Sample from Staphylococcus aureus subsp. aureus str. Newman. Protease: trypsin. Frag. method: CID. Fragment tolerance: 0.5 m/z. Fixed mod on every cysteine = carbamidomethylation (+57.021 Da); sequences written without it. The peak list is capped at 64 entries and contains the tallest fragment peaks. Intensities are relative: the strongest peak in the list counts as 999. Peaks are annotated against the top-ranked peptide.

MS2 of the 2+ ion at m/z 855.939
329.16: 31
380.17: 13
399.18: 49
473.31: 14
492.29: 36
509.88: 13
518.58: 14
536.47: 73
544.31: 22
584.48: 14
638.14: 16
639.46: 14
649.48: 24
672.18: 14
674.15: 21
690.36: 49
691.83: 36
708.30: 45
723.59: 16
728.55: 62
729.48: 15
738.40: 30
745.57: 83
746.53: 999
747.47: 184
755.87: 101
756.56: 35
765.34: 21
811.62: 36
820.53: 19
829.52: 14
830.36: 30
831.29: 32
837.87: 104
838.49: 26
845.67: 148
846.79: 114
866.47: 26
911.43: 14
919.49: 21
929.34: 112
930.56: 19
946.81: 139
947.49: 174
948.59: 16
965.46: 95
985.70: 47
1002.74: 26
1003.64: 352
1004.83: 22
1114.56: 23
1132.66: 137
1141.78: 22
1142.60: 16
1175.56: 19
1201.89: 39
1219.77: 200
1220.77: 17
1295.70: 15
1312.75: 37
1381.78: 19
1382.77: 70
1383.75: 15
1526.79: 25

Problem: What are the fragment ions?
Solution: 329.16 = b3, 399.18 = y3, 492.29 = b4, 536.47 = y4, 649.48 = y5, 690.36 = b6-H2O, 708.30 = b6, 728.55 = y6-H2O, 746.53 = y6, 747.47 = y6 iso1, 755.87 = y13 2+, 765.34 = b7, 811.62 = y14-H2O 2+, 838.49 = a8, 845.67 = y7, 866.47 = b8, 946.81 = y8, 947.49 = b9-H2O, 965.46 = b9, 985.70 = y9-H2O, 1003.64 = y9, 1004.83 = y9 iso1, 1132.66 = y10, 1219.77 = y11, 1220.77 = y11 iso1, 1295.70 = b12-NH3, 1312.75 = b12, 1382.77 = y12, 1383.75 = y12 iso1, 1526.79 = b14

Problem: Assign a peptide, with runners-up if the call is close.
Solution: AEQYSEGTVPLHTLR(+10.01) (confidence 99%)

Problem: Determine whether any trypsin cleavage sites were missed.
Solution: Missed cleavages: none.

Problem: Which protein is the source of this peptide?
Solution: Small ribosomal subunit protein uS3 (rpsC, A6QJ86), residues 164 to 178.